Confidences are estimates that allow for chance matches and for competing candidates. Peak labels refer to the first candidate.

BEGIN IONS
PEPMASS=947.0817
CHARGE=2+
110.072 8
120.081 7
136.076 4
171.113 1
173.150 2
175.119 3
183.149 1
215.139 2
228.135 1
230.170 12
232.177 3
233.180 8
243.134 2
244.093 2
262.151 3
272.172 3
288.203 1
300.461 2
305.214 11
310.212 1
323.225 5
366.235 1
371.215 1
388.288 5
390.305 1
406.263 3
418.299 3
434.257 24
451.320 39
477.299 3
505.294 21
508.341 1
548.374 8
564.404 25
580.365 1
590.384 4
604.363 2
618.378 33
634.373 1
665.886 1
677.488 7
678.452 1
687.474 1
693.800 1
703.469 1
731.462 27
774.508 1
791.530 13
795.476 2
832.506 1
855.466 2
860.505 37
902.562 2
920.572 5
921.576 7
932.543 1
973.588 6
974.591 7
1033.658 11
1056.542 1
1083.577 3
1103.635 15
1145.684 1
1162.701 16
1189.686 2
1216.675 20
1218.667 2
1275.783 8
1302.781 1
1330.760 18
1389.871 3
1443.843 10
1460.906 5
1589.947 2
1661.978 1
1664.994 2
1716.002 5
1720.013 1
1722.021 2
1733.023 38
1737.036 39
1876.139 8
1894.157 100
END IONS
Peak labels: 451.320: y1 +K[TMTpro] | 564.404: y2 +L | 677.488: y3 +I | 791.530: y4 +N | 920.572: y5 +E | 1033.658: y6 +I | 1162.701: y7 +E | 1275.783: y8 +I | 434.257: b1 +[TMTpro]-E | 505.294: b2 +A | 618.378: b3 +L | 731.462: b4 +I | 860.505: b5 +E | 973.588: b6 +I | 1216.675: b8 +EN | 774.508: y4-NH3 | 902.562: y5-H2O | 1145.684: y7-NH3 | 406.263: a1 | 477.299: a2 | 590.384: a3 | 703.469: a4 | 832.506: a5 | 215.139: int(IE-CO) | 228.135: int(NI) | 243.134: int(IE) | 244.093: int(EN) | 305.214: cleaved tag | 974.591: b6 13C
Top candidate: [TMTpro]-EALIEIENILK[TMTpro]
Chance of being right: 0.99
Modified residues: a TMTpro tag on the N-terminus and a TMTpro tag on K11
Molecular formula: C74[13C]14H151N15[15N]4O25
Calculated mass: 1892.1480 Da
Precursor mass error: +0.5 ppm
Matched intensity: 48%
Backbone bonds with an ion: 10 of 10
Protein: Small ribosomal subunit protein mS31 (MRPS31, A0A9F2NGK8)
Residues: 356-366
Taxon: Python bivittatus
Observed mass: 1892.149 Da

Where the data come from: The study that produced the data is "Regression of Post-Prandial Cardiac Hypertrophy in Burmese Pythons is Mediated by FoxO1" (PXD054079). Species sampled: Python bivittatus. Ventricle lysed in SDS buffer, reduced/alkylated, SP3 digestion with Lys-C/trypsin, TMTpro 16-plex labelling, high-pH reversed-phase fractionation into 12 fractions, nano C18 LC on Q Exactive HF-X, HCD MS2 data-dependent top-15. Sample conditions: material: heart ventricle tissue; mixed: pooled feeding timepoints (TMT multiplex). Protein digestion was performed with trypsin. The mass spectrometer was Q Exactive HF-X. The software merged each recognised isotope cluster into one peak at charge 1.